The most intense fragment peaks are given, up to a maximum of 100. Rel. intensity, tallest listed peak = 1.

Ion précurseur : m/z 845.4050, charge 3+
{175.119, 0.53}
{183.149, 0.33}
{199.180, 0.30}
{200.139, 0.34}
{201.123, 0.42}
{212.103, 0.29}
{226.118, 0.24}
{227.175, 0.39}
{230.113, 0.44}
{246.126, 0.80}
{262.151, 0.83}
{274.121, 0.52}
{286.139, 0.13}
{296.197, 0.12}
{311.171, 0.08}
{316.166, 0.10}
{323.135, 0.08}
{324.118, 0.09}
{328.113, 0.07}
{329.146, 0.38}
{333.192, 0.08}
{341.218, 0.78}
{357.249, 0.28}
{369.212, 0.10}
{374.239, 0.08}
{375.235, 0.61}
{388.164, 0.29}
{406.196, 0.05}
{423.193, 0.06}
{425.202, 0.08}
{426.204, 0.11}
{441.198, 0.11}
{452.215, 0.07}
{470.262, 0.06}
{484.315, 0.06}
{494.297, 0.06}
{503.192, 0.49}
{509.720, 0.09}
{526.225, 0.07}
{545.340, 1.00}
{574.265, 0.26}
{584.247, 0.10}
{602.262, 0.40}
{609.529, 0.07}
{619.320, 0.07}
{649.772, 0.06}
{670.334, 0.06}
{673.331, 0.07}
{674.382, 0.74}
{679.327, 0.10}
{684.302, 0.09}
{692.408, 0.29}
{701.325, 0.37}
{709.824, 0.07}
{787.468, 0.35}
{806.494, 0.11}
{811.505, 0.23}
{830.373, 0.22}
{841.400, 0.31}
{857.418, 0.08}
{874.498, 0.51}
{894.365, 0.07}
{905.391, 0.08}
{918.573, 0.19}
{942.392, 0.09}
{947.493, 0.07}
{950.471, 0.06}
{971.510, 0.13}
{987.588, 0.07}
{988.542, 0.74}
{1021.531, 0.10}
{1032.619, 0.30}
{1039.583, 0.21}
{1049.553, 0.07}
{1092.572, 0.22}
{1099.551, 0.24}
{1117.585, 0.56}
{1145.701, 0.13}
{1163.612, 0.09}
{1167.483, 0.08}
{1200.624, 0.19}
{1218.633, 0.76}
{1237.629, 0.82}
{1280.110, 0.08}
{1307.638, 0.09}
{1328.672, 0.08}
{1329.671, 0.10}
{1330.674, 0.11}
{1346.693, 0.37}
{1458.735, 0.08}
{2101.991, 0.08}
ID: C[Carbamidomethyl]LNDVVEETQQTENSLEGLISR
Reliability: 0.99
Close rivals: nothing close
PTMs: carbamidomethylation on C1 | Calculated mass: 2533.1966 Da | Error: -1.4 ppm | Share of listed intensity explained: 62% | Cleavages seen: 17 of 21 | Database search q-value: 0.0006 | Neutral mass: 2533.193 Da
Fragment matches:
y1: 175.119
y2: 262.151
y3: 375.235
y5: 545.340
y6: 674.382
y7: 787.468
y8: 874.498
y9: 988.542
y10: 1117.585
y11: 1218.633
y12: 1346.693
b2: 274.121
b3: 388.164
b4: 503.192
b5: 602.262
b6: 701.325
b7: 830.373
y9-NH3: 971.510
y11-H2O: 1200.624
y12-H2O: 1328.672
y12-NH3: 1329.671
b5-H2O: 584.247
b6-NH3: 684.302
b8-NH3: 942.392
a2: 246.126
a5: 574.265
a6: 673.331
int LI-CO: 199.180
int SL: 201.123
int TQ-H2O: 212.103
int LI: 227.175
int TQ: 230.113
int NDV: 329.146
y12-NH3 isotope: 1330.674

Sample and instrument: The enzyme used for digestion was trypsin. These spectra were measured on Q Exactive HF.